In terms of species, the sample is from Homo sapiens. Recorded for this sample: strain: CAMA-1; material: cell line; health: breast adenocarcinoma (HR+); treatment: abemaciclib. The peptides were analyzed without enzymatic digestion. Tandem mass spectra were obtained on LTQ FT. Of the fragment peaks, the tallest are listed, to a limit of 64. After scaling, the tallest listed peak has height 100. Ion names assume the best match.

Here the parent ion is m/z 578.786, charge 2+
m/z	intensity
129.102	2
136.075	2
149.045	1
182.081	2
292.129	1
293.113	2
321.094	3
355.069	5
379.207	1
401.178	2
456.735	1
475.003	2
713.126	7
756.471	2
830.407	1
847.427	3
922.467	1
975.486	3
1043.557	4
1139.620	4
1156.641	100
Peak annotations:
y1 +Y 182.081
b3 +QLH 379.207
b7 847.427
b8 +Q 975.486
y2-H2O 292.129
y2-NH3 293.113
b7-NH3 830.407
imm. Y 136.075
Peptide candidates:
- QLHPELEQY (prob. 90%)
Theoretical neutral mass: 1155.5560 Da
Intensity explained: 9%
Cleavages seen: 3 of 8
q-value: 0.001
Measured neutral mass: 1155.557 Da